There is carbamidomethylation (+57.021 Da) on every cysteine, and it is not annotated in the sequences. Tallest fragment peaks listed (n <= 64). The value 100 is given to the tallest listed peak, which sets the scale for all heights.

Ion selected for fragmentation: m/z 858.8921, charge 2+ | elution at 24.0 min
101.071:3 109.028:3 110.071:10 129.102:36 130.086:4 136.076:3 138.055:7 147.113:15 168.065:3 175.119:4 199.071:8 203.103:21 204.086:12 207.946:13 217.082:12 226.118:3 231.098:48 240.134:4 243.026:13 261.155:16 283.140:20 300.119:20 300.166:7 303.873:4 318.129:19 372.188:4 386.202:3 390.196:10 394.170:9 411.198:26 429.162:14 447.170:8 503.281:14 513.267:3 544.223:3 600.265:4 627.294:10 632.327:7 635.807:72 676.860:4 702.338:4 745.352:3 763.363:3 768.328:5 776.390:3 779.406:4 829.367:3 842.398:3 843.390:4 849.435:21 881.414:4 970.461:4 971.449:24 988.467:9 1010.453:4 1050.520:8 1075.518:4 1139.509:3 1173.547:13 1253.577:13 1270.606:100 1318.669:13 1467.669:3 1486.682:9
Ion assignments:
immonium Q: 101.071
y1-18: 129.102
y1-17: 130.086
y1: 147.113
internal-ES-18: 199.071
a2: 203.103
internal-ES: 217.082
internal-QP: 226.118
b2: 231.098
y2: 261.155
internal-PGQ: 283.140
b3-18: 300.119
b3: 318.129
y3-18: 372.188
y3: 390.196
internal-PGQQ: 411.198
b4-18: 429.162
b4: 447.170
y4: 503.281
b5: 544.223
internal-PMELE: 600.265
y11-17^2: 627.294
y5: 632.327
y11^2: 635.807
y6-18: 745.352
y6: 763.363
y7-18: 842.398
y7-17: 843.390
y8-18: 970.461
y8-17: 971.449
y8: 988.467
y10: 1173.547
y11-17: 1253.577
y11: 1270.606
y13: 1486.682
Rank 1: TESEPGQQPMELENK
Estimated confidence: firm
Runners-up: none in contention
Modified residues: none; Formula: C70H113N19O29S; Monoisotopic mass: 1715.7672 Da; Protein match: FAST kinase domain-containing protein 5, mitochondrial (FASTKD5, Q7L8L6); Organism: Homo sapiens; Neutral mass: 1715.770 Da; Order taken from the database: T1-E2, G6-Q7, Q8-P9

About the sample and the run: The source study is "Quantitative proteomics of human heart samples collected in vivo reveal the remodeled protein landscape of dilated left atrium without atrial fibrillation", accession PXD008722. The sample was taken from Homo sapiens. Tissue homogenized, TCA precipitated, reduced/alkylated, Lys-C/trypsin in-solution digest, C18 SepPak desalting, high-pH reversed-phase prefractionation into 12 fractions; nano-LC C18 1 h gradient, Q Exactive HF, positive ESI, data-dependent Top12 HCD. Sample conditions: material: right atrium biopsy; clinical group: mitral valve regurgitation; fraction: 5. The protein sample was treated with trypsin for digestion. Fragmentation was done with HCD.